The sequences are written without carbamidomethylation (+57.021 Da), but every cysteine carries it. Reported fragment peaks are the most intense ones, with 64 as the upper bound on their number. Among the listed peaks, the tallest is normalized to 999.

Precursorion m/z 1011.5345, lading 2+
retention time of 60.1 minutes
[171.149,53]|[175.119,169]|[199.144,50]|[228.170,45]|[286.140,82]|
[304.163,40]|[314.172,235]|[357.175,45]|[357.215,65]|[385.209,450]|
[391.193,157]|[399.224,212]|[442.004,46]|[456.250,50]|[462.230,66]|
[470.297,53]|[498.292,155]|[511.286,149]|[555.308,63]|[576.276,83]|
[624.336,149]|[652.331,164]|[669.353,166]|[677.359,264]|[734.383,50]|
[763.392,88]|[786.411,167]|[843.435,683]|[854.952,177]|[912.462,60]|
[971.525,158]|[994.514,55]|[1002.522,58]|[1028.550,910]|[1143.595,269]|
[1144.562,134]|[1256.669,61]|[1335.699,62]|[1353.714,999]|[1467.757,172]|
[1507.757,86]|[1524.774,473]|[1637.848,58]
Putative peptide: VVDALGNPIDGKGPLNASER
Estimated confidence: very strong
Modifications: none
Theoretical neutral mass: 2021.0542 Da
Precursor mass error: +0.1 ppm
Explained intensity: 90%
Cleavages seen: 16 of 19
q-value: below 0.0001
Protein: ATP synthase subunit alpha (atpA, A1B8N8)
Species: Paracoccus denitrificans
Observed mass: 2021.054 Da
Matched peaks:
175.119  y1
304.163  y2
391.193  y3
462.230  y4
576.276  y5
786.411  y7
843.435  y8
971.525  y9
1028.550  y10
1256.669  y12
1353.714  y13
677.359  y13 2+
1467.757  y14
734.383  y14 2+
1524.774  y15
1637.848  y16
854.952  y17 2+
912.462  y18 2+
199.144  b2
314.172  b3
385.209  b4
498.292  b5
555.308  b6
669.353  b7
994.514  b10
1335.699  y13-H2O
1507.757  y15-NH3
652.331  b7-NH3
171.149  a2
357.215  a4
470.297  a5
1002.522  p-H2O 2+
286.140  internal VDA
357.175  internal DALG
399.224  internal VDAL
511.286  internal PIDGK

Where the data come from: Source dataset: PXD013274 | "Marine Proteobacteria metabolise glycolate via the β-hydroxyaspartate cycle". organism=Paracoccus denitrificans PD1222. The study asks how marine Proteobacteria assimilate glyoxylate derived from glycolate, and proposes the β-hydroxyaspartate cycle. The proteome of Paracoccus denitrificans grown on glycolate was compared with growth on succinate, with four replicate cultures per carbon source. Sample details: strain: PD1222; material: cells; time: mid-exponential phase; extract: SDS lysate, tryptic peptides (SP3). Enzymatic digestion was performed using trypsin. MS/MS acquired on Q Exactive.